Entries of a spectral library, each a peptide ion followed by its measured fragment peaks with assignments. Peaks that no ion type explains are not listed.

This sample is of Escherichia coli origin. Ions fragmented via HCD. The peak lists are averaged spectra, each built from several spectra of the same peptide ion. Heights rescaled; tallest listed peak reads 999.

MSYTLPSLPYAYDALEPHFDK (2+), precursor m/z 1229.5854
219.080	102	b2
244.130	127	y2-H2O
332.162	91	int(PYA)
334.141	263	int(SYT-H2O)
352.152	104	int(SYT)
364.133	117	b3-H2O
409.207	90	y3
465.179	380	b4-H2O
483.192	204	b4
568.280	142	a5
578.265	150	b5-H2O
596.276	86	b5
625.314	110	y5-H2O
643.325	895	y5
772.367	132	y6
956.484	203	y8
1071.511	125	y9
1234.573	126	y10
1305.614	123	y11
1565.735	796	y13
1862.927	754	y16
1863.901	999	y16 isotope
1864.881	440	y16 2nd isotope
Estimated probability: 99%

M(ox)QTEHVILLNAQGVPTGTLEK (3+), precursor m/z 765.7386
101.072	123	Imm-Q
110.071	78	Imm-H
129.102	160	y1-H2O
130.087	50	y1-NH3
147.113	93	y1
200.103	52	int(AQ)
228.135	105	int(LN)
257.126	61	int(AQG)
299.172	61	int(LNA)
314.145	64	int(NAQ)
357.175	52	int(PTGT)
373.207	126	y7++
428.207	111	b7++
484.745	174	b8++
541.294	61	b9++
541.791	69	y11-H2O++
547.310	49	y5
589.293	69	b10-H2O++
598.310	132	b10++
599.301	87	y12-NH3++
633.830	150	b11++
643.247	61	b5
726.372	139	b13++
742.319	126	b6
745.409	999	y7
855.406	229	b7
901.498	355	y9
903.456	163	b17++
940.487	46	a8
968.484	277	b8
1012.527	93	y10-NH3
1029.556	84	y10
1081.565	154	b9
1100.590	81	y11
1195.616	68	b10
1214.639	49	y12
1266.646	53	b11
Estimated probability: 99%